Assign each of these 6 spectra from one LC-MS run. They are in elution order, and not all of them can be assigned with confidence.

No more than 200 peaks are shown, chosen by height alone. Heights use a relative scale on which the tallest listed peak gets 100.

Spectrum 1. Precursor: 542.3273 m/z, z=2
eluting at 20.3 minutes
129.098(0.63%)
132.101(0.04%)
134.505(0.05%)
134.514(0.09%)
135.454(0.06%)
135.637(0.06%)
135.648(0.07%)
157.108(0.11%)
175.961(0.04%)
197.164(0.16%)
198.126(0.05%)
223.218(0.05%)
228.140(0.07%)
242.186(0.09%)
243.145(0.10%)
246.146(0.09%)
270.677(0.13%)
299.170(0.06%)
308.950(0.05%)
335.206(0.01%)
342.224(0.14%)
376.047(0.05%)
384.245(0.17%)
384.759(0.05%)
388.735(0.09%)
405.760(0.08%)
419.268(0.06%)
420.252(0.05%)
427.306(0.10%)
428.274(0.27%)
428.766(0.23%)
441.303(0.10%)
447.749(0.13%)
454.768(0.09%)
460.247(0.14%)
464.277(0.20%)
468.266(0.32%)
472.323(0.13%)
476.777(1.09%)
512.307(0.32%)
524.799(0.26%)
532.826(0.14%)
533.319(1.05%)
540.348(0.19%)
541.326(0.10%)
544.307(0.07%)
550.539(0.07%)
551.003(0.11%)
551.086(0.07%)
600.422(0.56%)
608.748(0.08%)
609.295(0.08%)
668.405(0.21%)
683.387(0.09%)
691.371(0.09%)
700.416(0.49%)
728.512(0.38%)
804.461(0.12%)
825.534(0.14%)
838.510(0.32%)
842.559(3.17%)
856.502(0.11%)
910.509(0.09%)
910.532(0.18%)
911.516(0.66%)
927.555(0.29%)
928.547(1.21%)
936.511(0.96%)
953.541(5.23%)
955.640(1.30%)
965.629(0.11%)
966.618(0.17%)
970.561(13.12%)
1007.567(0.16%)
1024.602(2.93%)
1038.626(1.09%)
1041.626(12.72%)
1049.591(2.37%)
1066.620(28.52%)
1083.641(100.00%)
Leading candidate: RARRQGINL [tentative, 50%]; alternatively none of these [tentative, 50%]
What each peak is: y1 +L = 132.101, y2 +N = 246.146, y5 +QGI = 544.307, y6 +R = 700.416, y7 +R = 856.502, y7^2 = 428.766, y8 +A = 927.555, y8^2 = 464.277, b3 +RAR = 384.245, b4 +R = 540.348, b4^2 = 270.677, b5 +Q = 668.405, b7 +GI = 838.510, b8^2 +N = 476.777, y6-17 = 683.387, y7-17^2 = 420.252, y8-17 = 910.532, b8-17^2 = 468.266, precursor-18^2 = 533.319
Likely interfering peptide: KINKKRIAL/2 at m/z 542.37, with b2 = 242.186, y4 = 472.323, y5 = 600.422, y6 = 728.512, y7 = 842.559, y8 = 955.640

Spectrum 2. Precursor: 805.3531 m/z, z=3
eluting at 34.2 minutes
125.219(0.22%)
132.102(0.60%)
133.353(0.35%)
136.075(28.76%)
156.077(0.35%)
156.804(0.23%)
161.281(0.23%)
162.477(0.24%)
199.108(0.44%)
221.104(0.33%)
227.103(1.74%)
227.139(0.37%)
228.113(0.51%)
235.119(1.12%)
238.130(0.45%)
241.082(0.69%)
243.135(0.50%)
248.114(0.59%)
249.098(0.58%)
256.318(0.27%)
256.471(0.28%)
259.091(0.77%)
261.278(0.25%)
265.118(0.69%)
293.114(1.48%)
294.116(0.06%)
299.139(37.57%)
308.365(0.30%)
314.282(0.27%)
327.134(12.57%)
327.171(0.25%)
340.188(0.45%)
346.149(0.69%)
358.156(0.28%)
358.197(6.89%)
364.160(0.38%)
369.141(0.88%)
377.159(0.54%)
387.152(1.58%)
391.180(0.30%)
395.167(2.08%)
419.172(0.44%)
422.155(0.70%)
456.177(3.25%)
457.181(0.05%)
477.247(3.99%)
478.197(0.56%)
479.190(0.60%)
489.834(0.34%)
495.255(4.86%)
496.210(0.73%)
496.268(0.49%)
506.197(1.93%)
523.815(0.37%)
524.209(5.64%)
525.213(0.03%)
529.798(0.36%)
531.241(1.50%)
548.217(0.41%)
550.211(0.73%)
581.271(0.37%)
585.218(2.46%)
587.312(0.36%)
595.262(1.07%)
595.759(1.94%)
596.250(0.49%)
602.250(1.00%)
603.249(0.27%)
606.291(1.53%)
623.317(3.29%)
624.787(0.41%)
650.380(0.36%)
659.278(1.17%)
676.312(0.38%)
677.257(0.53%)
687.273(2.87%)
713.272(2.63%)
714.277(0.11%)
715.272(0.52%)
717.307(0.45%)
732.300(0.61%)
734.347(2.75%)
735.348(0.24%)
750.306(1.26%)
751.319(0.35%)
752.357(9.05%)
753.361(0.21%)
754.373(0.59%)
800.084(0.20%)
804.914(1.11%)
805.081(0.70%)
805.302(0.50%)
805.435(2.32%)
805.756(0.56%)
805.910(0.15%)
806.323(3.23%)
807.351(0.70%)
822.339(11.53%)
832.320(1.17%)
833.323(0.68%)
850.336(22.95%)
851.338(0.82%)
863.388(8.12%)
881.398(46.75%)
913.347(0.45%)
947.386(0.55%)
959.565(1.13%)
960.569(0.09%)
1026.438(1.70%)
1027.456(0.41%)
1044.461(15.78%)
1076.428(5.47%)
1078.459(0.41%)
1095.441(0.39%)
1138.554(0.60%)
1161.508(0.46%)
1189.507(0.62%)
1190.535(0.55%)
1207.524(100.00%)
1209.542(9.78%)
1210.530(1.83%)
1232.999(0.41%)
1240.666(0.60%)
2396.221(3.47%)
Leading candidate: no peptide assigned

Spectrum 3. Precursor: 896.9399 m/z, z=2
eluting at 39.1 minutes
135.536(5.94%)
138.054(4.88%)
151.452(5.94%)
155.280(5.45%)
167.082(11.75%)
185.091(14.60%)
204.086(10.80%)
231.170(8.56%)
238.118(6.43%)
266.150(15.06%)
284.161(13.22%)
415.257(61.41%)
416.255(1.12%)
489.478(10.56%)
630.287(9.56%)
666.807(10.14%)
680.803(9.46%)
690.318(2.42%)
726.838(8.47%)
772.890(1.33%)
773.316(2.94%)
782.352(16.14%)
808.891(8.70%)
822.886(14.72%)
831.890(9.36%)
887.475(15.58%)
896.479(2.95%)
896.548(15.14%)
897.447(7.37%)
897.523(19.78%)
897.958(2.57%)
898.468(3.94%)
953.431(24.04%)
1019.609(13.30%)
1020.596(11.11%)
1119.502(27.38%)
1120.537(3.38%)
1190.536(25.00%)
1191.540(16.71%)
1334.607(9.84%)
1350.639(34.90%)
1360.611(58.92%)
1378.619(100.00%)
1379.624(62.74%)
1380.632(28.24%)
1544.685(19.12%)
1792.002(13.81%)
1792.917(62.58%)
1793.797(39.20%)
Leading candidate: not identified

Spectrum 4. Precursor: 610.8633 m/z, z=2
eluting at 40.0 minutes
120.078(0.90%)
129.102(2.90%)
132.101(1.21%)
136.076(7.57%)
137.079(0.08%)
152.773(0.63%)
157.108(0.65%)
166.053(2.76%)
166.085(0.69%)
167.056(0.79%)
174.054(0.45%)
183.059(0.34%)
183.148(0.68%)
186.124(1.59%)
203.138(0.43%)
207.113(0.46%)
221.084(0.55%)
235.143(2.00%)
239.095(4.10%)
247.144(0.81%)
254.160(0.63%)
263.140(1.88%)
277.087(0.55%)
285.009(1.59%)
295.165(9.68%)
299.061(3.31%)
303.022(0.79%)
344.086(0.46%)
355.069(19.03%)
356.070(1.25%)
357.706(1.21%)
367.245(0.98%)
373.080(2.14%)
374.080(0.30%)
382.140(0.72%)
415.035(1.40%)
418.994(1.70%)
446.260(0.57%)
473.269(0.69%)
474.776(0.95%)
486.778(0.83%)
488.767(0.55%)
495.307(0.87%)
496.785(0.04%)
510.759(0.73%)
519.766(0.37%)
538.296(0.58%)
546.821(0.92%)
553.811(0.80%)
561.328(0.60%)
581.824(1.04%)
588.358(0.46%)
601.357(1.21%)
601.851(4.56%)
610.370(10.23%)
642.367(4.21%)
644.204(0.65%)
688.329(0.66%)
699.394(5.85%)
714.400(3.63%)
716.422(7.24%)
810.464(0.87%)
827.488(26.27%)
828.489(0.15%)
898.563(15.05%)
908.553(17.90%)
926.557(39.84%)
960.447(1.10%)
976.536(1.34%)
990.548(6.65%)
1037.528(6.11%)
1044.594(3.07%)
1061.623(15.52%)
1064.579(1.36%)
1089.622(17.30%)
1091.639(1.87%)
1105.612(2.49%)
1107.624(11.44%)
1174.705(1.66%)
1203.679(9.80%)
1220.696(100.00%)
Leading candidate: IPRGAFGKVYL [good, 95%]
PTMs: none | Bonds covered: 8 of 10 | From protein: Mitogen-activated protein kinase kinase kinase 8 (MAP3K8, P41279)
What each peak is: y1 +L = 132.101, y2 +Y = 295.165, y10 = 1107.624, b3 +IPR = 367.245, b5 +GA = 495.307, b6 +F = 642.367, b7 +G = 699.394, b8 +K = 827.488, b9 +V = 926.557, b10 +Y = 1089.622, b8-17 = 810.464, b9-18 = 908.553, a2 = 183.148, a9 = 898.563, a10 = 1061.623, precursor-18^2 = 601.851, F immonium = 120.078, Y immonium = 136.076, Y immonium M+1 = 137.079, b8 M+1 = 828.489

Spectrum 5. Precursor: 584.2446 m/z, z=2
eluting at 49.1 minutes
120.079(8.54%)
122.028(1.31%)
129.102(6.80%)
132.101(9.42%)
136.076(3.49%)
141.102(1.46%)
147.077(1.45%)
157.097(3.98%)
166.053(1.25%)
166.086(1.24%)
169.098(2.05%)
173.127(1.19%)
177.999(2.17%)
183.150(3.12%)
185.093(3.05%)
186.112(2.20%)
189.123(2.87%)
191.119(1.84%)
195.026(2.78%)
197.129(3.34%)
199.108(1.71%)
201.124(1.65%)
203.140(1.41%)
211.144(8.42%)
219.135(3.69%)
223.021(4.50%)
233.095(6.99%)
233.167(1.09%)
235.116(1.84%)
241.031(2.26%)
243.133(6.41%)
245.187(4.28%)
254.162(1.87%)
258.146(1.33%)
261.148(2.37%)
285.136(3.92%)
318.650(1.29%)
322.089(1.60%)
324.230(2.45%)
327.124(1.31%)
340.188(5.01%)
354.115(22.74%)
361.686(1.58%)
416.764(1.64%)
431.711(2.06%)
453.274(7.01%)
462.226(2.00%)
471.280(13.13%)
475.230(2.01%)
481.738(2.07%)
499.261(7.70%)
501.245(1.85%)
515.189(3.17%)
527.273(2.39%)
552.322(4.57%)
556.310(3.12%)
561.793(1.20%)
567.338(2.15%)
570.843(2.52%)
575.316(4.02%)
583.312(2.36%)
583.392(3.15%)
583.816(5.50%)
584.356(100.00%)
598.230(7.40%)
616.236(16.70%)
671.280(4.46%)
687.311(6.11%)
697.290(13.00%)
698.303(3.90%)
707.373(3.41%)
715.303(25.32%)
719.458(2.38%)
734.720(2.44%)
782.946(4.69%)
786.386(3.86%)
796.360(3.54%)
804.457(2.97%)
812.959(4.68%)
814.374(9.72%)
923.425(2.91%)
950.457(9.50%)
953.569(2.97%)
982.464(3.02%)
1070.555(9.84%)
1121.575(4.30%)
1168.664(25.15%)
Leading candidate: not identified

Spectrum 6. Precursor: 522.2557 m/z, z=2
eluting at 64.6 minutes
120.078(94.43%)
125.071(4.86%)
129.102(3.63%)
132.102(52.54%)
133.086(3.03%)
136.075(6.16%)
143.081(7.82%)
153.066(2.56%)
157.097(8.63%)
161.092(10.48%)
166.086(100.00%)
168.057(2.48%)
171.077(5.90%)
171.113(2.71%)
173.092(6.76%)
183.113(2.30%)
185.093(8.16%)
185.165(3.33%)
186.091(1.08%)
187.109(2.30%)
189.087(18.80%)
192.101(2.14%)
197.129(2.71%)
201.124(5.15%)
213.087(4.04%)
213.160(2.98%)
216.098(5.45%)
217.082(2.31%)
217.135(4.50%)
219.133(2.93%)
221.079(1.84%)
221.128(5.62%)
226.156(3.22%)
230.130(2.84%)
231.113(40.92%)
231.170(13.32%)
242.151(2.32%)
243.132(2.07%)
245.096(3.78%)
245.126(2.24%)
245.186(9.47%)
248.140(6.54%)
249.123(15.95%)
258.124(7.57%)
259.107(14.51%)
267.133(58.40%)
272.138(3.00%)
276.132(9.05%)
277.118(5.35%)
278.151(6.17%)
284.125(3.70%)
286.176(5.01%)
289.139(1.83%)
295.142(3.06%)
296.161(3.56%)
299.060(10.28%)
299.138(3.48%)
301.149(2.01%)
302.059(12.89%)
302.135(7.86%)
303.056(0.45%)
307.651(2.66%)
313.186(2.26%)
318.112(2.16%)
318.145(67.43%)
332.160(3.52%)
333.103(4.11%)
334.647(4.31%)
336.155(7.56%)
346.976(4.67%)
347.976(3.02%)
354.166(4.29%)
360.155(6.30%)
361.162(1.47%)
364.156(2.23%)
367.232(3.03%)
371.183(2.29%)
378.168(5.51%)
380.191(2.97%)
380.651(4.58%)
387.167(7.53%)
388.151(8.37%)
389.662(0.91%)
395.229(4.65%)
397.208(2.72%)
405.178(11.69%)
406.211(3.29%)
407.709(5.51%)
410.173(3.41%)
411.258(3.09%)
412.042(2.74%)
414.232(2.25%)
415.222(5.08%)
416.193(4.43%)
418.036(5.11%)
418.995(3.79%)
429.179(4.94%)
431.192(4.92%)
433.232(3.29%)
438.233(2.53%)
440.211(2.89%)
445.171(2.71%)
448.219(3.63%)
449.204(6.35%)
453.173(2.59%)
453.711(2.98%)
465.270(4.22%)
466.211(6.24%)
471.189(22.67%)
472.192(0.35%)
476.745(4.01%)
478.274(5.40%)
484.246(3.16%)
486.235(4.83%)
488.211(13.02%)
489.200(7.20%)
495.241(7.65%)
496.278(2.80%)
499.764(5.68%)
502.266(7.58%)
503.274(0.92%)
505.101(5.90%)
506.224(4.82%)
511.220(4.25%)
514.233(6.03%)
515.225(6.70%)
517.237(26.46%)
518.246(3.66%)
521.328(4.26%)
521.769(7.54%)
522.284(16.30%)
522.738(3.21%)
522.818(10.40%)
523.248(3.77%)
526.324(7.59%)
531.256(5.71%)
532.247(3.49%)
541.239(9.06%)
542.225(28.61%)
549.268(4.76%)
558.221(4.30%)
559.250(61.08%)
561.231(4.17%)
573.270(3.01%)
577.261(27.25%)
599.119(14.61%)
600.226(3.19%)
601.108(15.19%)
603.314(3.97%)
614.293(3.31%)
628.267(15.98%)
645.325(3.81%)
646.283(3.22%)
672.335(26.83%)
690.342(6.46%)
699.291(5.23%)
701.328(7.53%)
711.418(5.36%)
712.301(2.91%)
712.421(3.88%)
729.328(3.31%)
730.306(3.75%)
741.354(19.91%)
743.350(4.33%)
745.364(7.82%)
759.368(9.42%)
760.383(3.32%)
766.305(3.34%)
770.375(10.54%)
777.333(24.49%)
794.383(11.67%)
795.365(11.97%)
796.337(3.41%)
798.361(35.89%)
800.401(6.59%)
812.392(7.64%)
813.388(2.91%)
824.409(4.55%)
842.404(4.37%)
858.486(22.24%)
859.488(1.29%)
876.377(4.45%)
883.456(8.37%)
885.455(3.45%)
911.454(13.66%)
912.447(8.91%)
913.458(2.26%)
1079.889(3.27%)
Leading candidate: QFETALSTF [firm, 99%]
PTMs: none | Bonds covered: 7 of 8 | From protein: UBA-like domain-containing protein 2 (UBALD2, Q8IYN6)
What each peak is: y1 +F = 166.086, y2 +T = 267.133, y3 +S = 354.166, b2 +QF = 276.132, b3 +E = 405.178, b4 +T = 506.224, b5 +A = 577.261, b6 +L = 690.342, y2-18 = 249.123, y3-18 = 336.155, b2-18 = 258.124, b2-17 = 259.107, b3-18 = 387.167, b3-17 = 388.151, b4-18 = 488.211, b4-17 = 489.200, b5-18 = 559.250, b6-18 = 672.335, b7-18 = 759.368, a2 = 248.140, a5 = 549.268, internal ETA-18 = 284.125, internal TAL = 286.176, internal ETA = 302.135, internal FET-18 = 360.155, internal FET = 378.168, internal FETA = 449.204, F immonium = 120.078, internal FET-18 M+1 = 361.162

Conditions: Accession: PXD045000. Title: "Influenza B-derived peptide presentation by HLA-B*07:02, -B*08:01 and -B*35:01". Organism of origin: Homo sapiens. Sample conditions: strain: C1R.B*07:02; material: B-lymphoblastoid cells; genotype: transfected with HLA-B*07:02; treatment: uninfected; extract: HLA class I peptides immunopurified with W6/32 antibody; fraction: pool 3. These peptides were analyzed without prior protease digestion. The mass spectrometer was Q Exactive.